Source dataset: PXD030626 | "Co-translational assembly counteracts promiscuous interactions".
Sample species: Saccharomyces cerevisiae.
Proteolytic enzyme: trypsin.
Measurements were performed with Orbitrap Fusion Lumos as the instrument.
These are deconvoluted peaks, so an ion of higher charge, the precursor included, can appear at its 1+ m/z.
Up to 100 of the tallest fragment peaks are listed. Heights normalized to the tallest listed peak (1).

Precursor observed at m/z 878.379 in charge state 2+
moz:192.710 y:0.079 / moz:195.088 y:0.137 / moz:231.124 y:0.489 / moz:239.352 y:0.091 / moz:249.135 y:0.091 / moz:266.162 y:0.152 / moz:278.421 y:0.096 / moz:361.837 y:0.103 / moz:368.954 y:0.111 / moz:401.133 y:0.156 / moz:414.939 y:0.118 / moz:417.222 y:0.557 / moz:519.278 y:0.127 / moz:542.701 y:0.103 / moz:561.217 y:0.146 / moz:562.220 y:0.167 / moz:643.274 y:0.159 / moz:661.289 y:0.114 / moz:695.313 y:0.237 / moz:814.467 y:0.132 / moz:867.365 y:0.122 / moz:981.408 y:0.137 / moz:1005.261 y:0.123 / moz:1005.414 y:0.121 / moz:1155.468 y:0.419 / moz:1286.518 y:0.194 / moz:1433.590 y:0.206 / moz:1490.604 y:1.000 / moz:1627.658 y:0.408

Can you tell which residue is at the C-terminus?
Arginine (R)

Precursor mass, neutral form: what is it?
Subtract 1.00728 from the m/z and multiply the result by 2: 1754.743 Da.

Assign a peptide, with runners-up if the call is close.
KHGFMSSNGDYDGANR - 0.99

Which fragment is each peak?
195.088 int HG | 249.135 b(2)-17 | 266.162 b(2) | 417.222 y(4) | 695.313 y(6) | 867.365 y(8) | 981.408 y(9) | 1155.468 y(11) | 1286.518 y(12) | 1433.590 y(13) | 1490.604 y(14) | 1627.658 y(15)

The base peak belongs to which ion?
m/z 1490.604 represents y(14), namely the last 14 residues (GFMSSNGDYDGANR), charge 1+.

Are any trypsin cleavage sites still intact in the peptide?
missed=1; after K1.

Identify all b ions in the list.
b2.